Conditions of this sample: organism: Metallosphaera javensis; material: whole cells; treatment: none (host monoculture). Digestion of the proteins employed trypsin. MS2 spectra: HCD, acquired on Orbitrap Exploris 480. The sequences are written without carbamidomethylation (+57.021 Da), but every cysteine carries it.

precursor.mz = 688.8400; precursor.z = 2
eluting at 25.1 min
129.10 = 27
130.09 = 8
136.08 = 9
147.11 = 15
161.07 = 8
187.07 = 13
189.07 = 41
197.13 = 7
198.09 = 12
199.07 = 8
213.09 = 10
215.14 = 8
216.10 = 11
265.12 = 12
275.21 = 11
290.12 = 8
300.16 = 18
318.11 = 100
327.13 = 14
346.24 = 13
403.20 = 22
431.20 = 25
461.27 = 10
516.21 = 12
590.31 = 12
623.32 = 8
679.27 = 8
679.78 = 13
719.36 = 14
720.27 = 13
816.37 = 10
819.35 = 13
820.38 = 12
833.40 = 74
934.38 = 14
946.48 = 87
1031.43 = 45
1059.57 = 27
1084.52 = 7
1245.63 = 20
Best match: MGEIINEEDAKK - very strong, 99%
Mods: none | Elemental formula: C57H97N15O22S | Monoisotopic mass: 1375.6653 Da | Precursor error: +0.1 ppm | Explained intensity: 77% | Bond coverage: 11 of 11 | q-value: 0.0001 | Order taken from the database: none
Ion assignments: 147.11 y1 +K | 275.21 y2 +K | 346.24 y3 +A | 461.27 y4 +D | 590.31 y5 +E | 719.36 y6 +E | 833.40 y7 +N | 946.48 y8 +I | 1059.57 y9 +I | 1245.63 y11 +GE | 623.32 y11^2 | 189.07 b2 +MG | 318.11 b3 +E | 431.20 b4 +I | 1031.43 b9 | 129.10 y1-H2O | 130.09 y1-NH3 | 816.37 y7-NH3 | 161.07 a2 | 290.12 a3 | 403.20 a4 | 187.07 internal GE | 300.16 internal GEI